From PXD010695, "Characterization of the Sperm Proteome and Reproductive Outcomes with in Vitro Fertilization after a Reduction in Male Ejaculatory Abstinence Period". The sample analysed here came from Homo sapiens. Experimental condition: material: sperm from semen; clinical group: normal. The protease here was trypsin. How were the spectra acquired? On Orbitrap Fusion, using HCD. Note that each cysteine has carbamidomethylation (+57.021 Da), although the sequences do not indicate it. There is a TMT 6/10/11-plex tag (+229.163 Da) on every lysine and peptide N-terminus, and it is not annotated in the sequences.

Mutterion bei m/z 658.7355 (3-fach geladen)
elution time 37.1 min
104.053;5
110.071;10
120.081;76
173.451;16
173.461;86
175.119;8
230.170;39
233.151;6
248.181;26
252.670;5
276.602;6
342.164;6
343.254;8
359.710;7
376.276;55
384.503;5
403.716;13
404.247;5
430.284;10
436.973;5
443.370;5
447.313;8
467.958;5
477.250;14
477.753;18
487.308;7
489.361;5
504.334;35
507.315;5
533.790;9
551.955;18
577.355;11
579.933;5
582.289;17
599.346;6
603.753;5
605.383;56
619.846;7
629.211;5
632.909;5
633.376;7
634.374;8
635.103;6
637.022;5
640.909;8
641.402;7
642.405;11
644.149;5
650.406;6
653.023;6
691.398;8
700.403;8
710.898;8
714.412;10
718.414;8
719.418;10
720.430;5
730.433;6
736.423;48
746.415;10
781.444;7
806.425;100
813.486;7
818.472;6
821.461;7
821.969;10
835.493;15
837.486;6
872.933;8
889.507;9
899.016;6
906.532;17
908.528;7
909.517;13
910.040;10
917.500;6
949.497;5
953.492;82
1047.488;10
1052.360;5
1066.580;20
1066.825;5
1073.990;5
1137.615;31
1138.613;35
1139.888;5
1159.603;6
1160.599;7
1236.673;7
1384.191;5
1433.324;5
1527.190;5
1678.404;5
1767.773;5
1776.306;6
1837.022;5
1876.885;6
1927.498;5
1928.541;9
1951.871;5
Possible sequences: unassigned
Observed mass: 1973.185 Da
Seems to contain ions of: ISFNDFLAVMTQK/3 at m/z 658.04, with 376.276 y1 | 430.284 b2 | 504.334 y2 | 577.355 b3 | 605.383 y3 | 691.398 b4 | 736.423 y4 | 806.425 b5 | 835.493 y5 | 906.532 y6 | 953.492 b6 | 1066.580 b7 | 1137.615 b8